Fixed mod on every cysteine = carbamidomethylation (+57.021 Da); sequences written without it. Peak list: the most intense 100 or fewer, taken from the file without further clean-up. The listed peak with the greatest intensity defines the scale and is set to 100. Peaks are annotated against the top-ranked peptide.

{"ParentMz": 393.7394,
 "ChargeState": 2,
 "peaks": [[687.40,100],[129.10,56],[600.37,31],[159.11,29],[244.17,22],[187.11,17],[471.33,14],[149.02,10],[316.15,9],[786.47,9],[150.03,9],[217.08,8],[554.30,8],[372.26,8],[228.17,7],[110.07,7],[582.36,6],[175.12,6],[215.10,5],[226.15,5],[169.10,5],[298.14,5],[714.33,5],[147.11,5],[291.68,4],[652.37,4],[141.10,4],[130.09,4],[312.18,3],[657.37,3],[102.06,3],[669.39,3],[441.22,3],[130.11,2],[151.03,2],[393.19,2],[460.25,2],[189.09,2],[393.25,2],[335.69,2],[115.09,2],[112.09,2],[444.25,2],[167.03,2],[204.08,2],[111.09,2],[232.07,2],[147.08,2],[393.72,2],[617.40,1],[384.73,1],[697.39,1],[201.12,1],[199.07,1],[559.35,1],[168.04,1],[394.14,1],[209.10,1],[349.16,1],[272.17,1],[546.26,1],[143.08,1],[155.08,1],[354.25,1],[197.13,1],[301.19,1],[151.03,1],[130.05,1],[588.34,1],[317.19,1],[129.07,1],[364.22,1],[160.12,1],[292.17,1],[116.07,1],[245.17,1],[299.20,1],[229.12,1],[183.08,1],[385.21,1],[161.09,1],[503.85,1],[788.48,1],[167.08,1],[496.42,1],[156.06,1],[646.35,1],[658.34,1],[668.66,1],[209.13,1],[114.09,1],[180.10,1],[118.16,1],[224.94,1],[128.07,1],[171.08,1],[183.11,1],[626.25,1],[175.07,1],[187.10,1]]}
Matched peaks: 687.40 (y6); 129.10 (y1-18); 600.37 (y5); 159.11 (a2); 244.17 (y2); 187.11 (b2); 471.33 (y4); 316.15 (b3); 786.47 (precursor); 217.08 (int(SE)); 372.26 (y3); 228.17 (int(VK)); 582.36 (y5-18); 226.15 (y2-18); 169.10 (b2-18); 298.14 (b3-18); 147.11 (y1); 291.68 (y5-18^2+); 130.09 (y1-17); 312.18 (b6-17^2+); 102.06 (immonium E); 669.39 (y6-18); 130.11 (y1-18 13C); 189.09 (int(SE-28)); 444.25 (int(SEVK)); 384.73 (precursor-18^2+); 201.12 (int(EV-28)); 199.07 (int(SE-18)); 354.25 (y3-18); 160.12 (a2 13C); 245.17 (y2 13C); 229.12 (int(EV))
Best match: VSEVKPK (prob. 99%)
Elemental formula: C35H63N9O11
Theoretical neutral mass: 785.4647 Da
Error: -0.6 ppm
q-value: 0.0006
Protein's organism: Homo sapiens
Neutral mass: 785.464 Da

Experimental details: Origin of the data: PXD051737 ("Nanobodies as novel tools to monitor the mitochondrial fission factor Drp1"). The specimen is from Homo sapiens. Digestion was done with trypsin. Measurements were performed with Q Exactive HF as the instrument. The software merged each recognised isotope cluster into one peak at charge 1.